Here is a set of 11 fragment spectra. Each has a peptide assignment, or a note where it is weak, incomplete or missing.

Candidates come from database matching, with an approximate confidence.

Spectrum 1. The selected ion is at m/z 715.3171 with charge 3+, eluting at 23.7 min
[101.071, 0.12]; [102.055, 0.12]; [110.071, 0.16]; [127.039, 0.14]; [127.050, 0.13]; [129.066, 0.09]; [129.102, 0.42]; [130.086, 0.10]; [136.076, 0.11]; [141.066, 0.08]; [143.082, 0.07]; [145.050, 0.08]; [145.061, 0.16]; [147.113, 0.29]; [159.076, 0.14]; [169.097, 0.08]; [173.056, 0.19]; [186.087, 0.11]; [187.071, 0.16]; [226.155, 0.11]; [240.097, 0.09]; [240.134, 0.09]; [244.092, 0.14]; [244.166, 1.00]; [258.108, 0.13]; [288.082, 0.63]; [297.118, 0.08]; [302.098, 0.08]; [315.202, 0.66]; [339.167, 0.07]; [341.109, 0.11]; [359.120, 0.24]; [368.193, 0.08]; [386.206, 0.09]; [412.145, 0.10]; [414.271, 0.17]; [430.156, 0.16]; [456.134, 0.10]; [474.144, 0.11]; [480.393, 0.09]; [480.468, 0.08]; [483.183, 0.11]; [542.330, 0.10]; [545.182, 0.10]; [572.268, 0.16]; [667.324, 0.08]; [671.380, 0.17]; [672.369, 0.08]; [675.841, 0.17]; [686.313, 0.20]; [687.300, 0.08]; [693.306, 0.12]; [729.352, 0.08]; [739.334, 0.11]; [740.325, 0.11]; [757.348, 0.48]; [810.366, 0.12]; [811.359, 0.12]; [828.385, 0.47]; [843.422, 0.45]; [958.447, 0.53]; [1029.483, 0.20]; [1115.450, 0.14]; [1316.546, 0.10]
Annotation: 244.166 y2 | 315.202 y3 | 288.082 internal N(+0.98)GD | 958.447 y9 | 757.348 b8 | 828.385 b9 | 843.422 y8 | 129.102 y1-H2O | 147.113 y1 | 359.120 internal AN(+0.98)GD | 686.313 b7 | 1029.483 y10 | 173.056 internal N(+0.98)G | 414.271 y4 | 671.380 y6 | 572.268 b5 | 145.061 internal N(+0.98)G-CO | 430.156 internal GDEQ | 187.071 internal GE | 244.092 internal GEG | 1115.450 b12 | 159.076 internal GE-CO | 258.108 internal EQ | 811.359 b9-NH3 | 101.071 Q immonium | 810.366 b9-H2O | 102.055 E immonium | 739.334 b8-H2O | 226.155 y2-H2O | 740.325 b8-NH3 | 186.087 internal QG | 130.086 y1-NH3 | 542.330 y5 | 240.134 b2-H2O | 129.066 internal GA | 240.097 internal EQ-H2O | 386.206 b3 | 169.097 internal AP | 368.193 b3-H2O | 729.352 a8 | 302.098 internal DAD | 143.082 internal AA
Call: KEQGEGGAAN(+0.98)GDADGDEQVAPK, 0.90
Formula: C85H134N26O39
Precursor mass error: -0.3 ppm
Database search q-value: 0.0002
Order not fixed by the main ion series: K1-Q3, G4-E5, N10-D12, G15-D16

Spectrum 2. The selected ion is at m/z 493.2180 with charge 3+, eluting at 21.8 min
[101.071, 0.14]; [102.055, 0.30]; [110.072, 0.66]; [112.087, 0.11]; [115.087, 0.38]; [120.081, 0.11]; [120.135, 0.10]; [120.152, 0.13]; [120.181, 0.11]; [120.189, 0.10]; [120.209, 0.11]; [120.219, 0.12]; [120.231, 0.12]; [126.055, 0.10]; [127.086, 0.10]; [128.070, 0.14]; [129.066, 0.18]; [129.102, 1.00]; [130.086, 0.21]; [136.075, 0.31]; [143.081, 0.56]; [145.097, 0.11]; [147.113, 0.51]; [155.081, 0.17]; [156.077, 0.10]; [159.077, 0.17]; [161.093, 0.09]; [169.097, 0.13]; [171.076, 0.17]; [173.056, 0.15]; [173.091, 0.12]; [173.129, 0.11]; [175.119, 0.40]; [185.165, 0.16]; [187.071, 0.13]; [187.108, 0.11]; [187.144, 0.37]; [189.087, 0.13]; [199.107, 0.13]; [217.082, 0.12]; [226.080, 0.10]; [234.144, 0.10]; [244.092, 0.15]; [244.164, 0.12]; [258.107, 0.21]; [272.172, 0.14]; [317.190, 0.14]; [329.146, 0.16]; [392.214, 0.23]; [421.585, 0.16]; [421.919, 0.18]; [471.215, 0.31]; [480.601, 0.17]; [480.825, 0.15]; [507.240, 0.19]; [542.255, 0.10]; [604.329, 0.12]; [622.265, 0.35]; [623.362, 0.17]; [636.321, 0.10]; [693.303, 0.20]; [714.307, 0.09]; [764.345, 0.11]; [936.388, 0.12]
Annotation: 129.102 y1-H2O | 143.081 b2 | 147.113 y1 | 115.087 a2 | 622.265 y6 | 471.215 b6 | 392.214 y4 | 130.086 y1-NH3 | 258.107 internal AAD | 693.303 y7 | 507.240 y5 | 329.146 internal AAAD | 244.092 internal AGD | 936.388 y10 | 764.345 y8 | 234.144 y2 | 542.255 b7 | 714.307 b9
Call: AAAADAAGDAADN(+0.98)GTSK, 0.99
Formula: C57H92N18O28
Precursor mass error: -0.5 ppm
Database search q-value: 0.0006
Order not fixed by the main ion series: A3-A6, G8-D9, G14-T15

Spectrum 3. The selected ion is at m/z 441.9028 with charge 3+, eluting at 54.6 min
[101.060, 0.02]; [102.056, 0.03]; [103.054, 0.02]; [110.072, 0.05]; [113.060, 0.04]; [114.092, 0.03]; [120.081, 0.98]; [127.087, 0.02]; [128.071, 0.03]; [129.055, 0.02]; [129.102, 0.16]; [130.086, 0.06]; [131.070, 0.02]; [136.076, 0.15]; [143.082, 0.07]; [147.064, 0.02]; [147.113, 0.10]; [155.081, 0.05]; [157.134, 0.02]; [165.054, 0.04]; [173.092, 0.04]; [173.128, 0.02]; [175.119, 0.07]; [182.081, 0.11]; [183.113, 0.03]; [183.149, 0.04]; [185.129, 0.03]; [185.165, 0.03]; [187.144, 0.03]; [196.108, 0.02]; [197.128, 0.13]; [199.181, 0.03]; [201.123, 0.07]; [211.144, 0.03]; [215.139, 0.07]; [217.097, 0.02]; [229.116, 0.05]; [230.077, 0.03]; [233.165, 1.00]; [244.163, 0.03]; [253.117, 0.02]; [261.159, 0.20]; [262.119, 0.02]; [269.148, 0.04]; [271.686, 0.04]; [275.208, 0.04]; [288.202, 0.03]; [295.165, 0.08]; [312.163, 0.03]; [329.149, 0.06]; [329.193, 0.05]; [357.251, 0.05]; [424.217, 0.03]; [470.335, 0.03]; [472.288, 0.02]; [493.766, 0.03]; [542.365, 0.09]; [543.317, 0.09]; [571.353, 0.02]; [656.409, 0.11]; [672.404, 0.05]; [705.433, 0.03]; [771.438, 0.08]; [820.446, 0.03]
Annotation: none made
Call: unidentified

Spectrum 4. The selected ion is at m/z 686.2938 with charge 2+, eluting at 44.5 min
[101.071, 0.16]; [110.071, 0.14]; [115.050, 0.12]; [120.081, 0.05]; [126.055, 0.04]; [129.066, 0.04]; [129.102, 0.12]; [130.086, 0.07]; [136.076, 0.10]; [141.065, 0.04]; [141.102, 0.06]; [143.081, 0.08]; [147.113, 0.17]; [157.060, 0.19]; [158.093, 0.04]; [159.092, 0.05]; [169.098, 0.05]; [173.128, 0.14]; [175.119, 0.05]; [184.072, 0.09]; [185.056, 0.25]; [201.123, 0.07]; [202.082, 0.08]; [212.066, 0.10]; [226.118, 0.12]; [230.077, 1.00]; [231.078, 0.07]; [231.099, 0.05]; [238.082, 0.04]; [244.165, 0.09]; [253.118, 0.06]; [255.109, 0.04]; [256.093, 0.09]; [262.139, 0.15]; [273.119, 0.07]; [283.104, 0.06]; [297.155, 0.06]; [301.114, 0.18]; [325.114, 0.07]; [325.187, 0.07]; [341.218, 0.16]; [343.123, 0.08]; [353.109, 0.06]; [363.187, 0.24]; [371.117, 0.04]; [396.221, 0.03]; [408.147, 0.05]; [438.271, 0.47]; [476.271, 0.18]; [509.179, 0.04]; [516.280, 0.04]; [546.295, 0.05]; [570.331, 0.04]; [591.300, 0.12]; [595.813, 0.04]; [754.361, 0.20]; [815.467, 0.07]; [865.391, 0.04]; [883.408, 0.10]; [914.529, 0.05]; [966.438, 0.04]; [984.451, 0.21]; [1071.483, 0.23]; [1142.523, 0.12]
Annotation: 230.077 b2 | 363.187 y3 | 1071.483 y9 | 984.451 y8 | 754.361 y6 | 476.271 y4 | 301.114 b3 | 147.113 y1 | 262.139 y2 | 1142.523 y10 | 591.300 y5 | 129.102 y1-H2O | 136.076 Y immonium | 883.408 y7 | 212.066 b2-H2O | 202.082 a2 | 231.078 b2 iso1 | 130.086 y1-NH3 | 273.119 a3 | 283.104 b3-H2O | 231.099 internal TE | 371.117 b4-NH3 | 865.391 y7-H2O | 966.438 y8-H2O
Call: NN(+0.98)ASTEYDLTDK, 0.60; N(+0.98)NASTEYDLTDK, 0.30
Positional isomers that this scan does not fully resolve.

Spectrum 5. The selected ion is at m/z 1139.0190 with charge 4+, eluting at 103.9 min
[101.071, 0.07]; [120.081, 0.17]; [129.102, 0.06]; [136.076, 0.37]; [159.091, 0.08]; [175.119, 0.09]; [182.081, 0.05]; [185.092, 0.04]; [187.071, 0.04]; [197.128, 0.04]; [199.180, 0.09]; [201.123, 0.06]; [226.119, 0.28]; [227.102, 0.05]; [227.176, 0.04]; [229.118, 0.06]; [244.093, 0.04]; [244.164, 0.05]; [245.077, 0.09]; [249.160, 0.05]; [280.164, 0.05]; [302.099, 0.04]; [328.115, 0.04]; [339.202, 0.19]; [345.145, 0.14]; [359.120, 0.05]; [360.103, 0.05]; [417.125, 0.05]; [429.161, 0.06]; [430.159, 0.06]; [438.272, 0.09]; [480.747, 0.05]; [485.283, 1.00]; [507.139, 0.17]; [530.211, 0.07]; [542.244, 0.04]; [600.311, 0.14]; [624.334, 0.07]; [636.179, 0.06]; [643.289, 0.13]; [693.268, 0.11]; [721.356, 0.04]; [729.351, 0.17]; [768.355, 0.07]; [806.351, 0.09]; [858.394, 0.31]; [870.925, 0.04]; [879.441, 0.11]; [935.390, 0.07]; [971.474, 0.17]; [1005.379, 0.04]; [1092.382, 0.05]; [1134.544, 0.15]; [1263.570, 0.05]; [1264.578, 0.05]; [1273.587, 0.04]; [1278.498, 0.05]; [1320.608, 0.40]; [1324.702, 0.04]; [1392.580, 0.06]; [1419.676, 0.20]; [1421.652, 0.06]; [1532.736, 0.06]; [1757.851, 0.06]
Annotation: 485.283 y4 | 1320.608 y11 | 136.076 Y immonium | 858.394 y7 | 226.119 internal PQ | 1419.676 y12 | 339.202 internal PQI | 971.474 y8 | 507.139 internal M(+15.99)DED | 729.351 y6 | 1134.544 y9 | 600.311 y5 | 643.289 b6 | 879.441 y15²⁺ | 245.077 internal DE | 438.272 internal PQIV | 175.119 y1 | 199.180 a2 | 806.351 b7 | 624.334 internal PQIVGE | 935.390 b8 | 101.071 Q immonium | 1532.736 y13 | 1757.851 y15 | 229.118 internal ID | 201.123 internal ID-CO | 417.125 internal DDDA | 1264.578 y10 iso1 | 1263.570 y10 | 360.103 internal DED | 1278.498 b11 | 359.120 internal END | 227.176 b2 | 302.099 internal DDA | 244.093 internal EN | 870.925 y15-NH3²⁺ | 187.071 internal DA
Call: IIDDDAYENDNLEM(+15.99)DEDLLLGGEDAPQIVGEYIEEDPNVR with an M+1 precursor, 0.75; IIDDDAYENDN(+0.98)LEM(+15.99)DEDLLLGGEDAPQIVGEYIEEDPNVR, 0.05; IIDDDAYEN(+0.98)DNLEM(+15.99)DEDLLLGGEDAPQIVGEYIEEDPNVR, 0.05
A deamidated peptide is hard to tell from a heavier isotope of the unmodified one.

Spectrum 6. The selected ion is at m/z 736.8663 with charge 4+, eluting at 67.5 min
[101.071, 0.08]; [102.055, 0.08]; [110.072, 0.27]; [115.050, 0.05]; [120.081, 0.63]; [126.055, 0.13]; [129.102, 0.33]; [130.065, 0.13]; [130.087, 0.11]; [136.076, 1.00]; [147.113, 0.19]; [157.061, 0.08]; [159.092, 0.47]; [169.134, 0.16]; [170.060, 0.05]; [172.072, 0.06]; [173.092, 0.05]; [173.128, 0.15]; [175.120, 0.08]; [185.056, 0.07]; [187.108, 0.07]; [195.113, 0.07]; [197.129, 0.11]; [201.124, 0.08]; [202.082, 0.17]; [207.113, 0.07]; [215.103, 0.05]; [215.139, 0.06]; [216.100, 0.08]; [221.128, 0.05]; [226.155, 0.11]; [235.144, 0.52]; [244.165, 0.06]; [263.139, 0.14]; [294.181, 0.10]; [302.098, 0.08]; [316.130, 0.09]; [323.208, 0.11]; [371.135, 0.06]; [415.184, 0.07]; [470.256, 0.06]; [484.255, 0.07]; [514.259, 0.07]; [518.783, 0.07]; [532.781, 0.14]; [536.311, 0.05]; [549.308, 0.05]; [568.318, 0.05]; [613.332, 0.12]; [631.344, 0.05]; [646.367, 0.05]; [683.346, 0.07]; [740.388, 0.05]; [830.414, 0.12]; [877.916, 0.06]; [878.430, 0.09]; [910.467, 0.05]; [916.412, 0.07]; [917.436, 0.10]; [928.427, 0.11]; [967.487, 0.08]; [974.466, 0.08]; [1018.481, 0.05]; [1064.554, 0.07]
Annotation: 136.076 Y immonium | 120.081 F immonium | 235.144 a2 | 129.102 y1-H2O | 110.072 H immonium | 147.113 y1 | 169.134 internal PV-CO | 263.139 b2 | 830.414 y6 | 197.129 internal PV | 130.087 y1-NH3 | 226.155 internal PK | 323.208 internal PPK | 294.181 y2 | 917.436 y7 | 102.055 E immonium | 974.466 y8 | 195.113 internal PP | 683.346 y5 | 877.916 y15²⁺ | 1018.481 y18²⁺ | 549.308 internal PPKPE | 910.467 y8-CH4SO | 536.311 y4
Call: VYPPPKPEPPSHPVFANDGSFM(+15.99)ELFK with an M+1 precursor, 0.90
Formula: C139H199N31O38S
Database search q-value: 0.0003
Order not fixed by the main ion series: V1-Y2, P3-E8, P9-S11, H12-D18, E23-L24

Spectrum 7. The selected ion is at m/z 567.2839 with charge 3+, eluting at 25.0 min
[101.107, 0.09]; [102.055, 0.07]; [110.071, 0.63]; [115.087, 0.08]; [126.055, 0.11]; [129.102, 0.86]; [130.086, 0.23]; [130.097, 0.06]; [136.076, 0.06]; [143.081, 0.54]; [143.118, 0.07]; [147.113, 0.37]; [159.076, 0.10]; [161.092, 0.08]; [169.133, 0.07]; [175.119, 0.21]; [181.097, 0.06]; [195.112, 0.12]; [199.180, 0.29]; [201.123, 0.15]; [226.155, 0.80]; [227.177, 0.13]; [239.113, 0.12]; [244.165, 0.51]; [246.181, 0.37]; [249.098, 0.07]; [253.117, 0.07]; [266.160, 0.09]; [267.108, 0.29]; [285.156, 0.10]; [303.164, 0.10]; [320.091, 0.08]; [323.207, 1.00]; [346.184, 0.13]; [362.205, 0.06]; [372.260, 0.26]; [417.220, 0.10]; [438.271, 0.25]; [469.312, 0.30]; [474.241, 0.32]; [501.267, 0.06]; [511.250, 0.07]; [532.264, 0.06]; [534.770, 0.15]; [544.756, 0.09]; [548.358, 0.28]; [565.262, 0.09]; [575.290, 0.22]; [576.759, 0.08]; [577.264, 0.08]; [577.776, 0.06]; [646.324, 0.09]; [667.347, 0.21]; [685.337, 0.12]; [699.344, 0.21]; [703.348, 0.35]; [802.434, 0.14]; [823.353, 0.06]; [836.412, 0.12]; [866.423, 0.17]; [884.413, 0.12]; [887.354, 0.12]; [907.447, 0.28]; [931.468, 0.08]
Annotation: 703.348 y8 | 474.241 y5 | 575.290 y6 | 175.119 y1 | 346.184 y3 | 884.413 b9 | 685.337 y8-H2O | 417.220 y4 | 646.324 y7 | 101.107 a1 | 511.250 b5-H2O | 577.776 y13-NH3²⁺
Call: KSPTN(+0.98)PNSGIGATGAGNR, 0.55; KSPTNPN(+0.98)SGIGATGAGNR, 0.30
Positional isomers that this scan does not fully resolve.

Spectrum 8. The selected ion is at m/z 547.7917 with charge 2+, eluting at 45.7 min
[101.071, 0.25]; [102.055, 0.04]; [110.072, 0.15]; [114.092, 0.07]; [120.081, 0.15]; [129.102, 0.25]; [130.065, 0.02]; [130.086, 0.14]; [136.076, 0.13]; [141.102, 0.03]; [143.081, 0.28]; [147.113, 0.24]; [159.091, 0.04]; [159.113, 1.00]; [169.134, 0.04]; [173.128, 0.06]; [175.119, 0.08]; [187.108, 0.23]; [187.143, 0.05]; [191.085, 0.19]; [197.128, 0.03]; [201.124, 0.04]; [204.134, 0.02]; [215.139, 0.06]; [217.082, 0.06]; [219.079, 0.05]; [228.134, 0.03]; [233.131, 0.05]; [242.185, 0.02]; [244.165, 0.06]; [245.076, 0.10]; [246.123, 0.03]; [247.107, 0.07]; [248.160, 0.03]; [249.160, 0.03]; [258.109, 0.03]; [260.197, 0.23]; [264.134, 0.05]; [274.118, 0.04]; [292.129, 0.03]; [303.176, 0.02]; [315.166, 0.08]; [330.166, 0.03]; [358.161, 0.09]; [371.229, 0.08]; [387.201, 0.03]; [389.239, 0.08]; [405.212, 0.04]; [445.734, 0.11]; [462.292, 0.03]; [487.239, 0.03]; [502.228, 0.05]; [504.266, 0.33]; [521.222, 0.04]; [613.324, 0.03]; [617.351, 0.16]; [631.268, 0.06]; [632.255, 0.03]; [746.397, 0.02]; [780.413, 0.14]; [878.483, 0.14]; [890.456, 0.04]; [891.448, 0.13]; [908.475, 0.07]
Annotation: 159.113 a2 | 504.266 y4 | 129.102 y1-H2O | 101.071 Q immonium | 147.113 y1 | 260.197 y2 | 187.108 b2 | 617.351 y5 | 780.413 y6 | 130.086 y1-NH3 | 136.076 Y immonium | 891.448 y7-NH3 | 445.734 y7-H2O²⁺ | 245.076 internal N(+0.98)E | 358.161 internal LN(+0.98)E | 389.239 y3 | 371.229 y3-H2O | 315.166 b3 | 908.475 y7 | 217.082 internal N(+0.98)E-CO | 264.134 internal QY-CO | 890.456 y7-H2O | 102.055 E immonium | 405.212 internal QYL | 521.222 internal YLN(+0.98)E | 292.129 internal QY | 228.134 internal VQ | 487.239 y4-NH3 | 242.185 y2-H2O
Call: SVQYLN(+0.98)EIK, 0.99
Formula: C49H79N11O17
Precursor mass error: +3.0 ppm
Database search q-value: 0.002
Order not fixed by the main ion series: S1-V2

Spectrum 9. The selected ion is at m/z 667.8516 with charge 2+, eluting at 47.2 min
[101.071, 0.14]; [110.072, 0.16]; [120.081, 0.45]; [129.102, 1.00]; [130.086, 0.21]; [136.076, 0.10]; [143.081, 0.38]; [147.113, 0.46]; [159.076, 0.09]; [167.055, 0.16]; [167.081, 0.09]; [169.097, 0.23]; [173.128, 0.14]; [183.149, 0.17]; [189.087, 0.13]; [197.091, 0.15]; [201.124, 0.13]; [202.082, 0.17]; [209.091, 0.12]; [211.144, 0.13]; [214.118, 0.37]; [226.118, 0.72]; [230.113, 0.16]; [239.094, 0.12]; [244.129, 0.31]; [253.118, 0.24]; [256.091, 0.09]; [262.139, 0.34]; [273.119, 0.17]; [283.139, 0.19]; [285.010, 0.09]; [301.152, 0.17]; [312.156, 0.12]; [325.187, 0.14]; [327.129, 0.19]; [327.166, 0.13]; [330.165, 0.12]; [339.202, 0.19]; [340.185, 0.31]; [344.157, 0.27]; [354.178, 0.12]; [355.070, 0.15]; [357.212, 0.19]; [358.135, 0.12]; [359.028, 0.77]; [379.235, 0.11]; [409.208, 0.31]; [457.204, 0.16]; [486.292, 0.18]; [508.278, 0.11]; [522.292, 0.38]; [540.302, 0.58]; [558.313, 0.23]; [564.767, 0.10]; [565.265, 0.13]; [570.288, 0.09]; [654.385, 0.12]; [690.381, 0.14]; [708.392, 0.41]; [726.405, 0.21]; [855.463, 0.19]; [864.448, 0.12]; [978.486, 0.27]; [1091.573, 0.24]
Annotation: 129.102 y1-H2O | 226.118 b2-H2O | 147.113 y1 | 120.081 F immonium | 522.292 y4 | 262.139 y2 | 340.185 b3-NH3 | 409.208 y3 | 244.129 b2 | 978.486 y8 | 1091.573 y9 | 130.086 y1-NH3 | 357.212 b3 | 339.202 b3-H2O | 457.204 internal NN(+0.98)QV | 101.071 Q immonium | 864.448 y7 | 358.135 internal NN(+0.98)Q
Call: DKLNN(+0.98)QVLFDK, 0.85; DKLNNQ(+0.98)VLFDK, 0.05
Positional isomers that this scan does not fully resolve.
Formula: C59H95N15O20
Precursor mass error: +0.6 ppm
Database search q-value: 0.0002
Order not fixed by the main ion series: D1-K2, N5-V7

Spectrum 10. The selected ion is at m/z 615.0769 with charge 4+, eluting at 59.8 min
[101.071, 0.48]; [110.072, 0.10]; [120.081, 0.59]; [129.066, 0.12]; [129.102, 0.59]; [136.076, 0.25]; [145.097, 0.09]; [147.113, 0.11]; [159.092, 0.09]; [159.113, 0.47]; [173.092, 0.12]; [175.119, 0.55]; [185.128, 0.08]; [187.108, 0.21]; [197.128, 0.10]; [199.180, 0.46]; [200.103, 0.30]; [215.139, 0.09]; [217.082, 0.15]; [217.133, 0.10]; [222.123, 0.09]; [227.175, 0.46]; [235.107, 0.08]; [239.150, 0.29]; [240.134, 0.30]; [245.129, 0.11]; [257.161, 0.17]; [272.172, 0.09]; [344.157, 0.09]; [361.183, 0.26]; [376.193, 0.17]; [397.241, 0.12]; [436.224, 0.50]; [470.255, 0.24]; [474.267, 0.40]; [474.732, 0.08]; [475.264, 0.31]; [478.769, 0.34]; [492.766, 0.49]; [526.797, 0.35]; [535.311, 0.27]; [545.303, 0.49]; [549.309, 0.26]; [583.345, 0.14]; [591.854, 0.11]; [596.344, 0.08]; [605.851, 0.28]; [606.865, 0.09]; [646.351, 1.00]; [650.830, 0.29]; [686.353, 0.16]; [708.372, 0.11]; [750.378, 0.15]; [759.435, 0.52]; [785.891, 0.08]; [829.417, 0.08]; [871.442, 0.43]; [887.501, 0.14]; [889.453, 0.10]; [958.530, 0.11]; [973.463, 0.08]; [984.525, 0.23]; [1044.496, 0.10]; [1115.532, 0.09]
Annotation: none made
Call: unknown

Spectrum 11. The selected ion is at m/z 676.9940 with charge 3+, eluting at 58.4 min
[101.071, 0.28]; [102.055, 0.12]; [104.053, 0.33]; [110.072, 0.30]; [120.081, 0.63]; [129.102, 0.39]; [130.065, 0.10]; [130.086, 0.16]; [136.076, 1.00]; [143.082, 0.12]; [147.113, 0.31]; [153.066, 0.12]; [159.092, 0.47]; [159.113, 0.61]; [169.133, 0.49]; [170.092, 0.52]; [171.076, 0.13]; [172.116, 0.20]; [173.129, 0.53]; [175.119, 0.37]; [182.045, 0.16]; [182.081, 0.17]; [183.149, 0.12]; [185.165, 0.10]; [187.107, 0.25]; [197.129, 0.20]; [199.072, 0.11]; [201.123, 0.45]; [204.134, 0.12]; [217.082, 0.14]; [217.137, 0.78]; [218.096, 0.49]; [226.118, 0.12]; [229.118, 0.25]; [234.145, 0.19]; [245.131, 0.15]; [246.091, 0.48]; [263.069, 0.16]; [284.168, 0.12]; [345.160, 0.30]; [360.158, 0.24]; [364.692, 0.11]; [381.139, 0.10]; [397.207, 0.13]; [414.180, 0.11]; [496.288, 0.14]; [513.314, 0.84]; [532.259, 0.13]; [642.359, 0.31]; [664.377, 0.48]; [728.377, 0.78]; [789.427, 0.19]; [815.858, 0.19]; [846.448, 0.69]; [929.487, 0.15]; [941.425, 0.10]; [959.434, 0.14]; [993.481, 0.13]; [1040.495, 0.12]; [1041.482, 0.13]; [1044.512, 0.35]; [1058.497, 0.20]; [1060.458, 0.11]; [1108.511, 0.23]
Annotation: 728.377 y6 | 218.096 a2 | 246.091 b2 | 664.377 y6-CH4SO | 159.092 W immonium | 129.102 y1-H2O | 104.053 M immonium | 147.113 y1 | 110.072 H immonium | 345.160 b3 | 101.071 Q immonium | 130.086 y1-NH3 | 532.259 y4 | 284.168 y2 | 414.180 b4-H2O | 364.692 y6²⁺
Call: NMVSVWNN(+0.98)GQGIPVTM(+15.99)HK, 0.45; NMVSVWN(+0.98)NGQGIPVTM(+15.99)HK, 0.15

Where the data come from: The biological material was derived from Drosophila melanogaster. Proteins were digested with trypsin. Acquired on Q Exactive with HCD.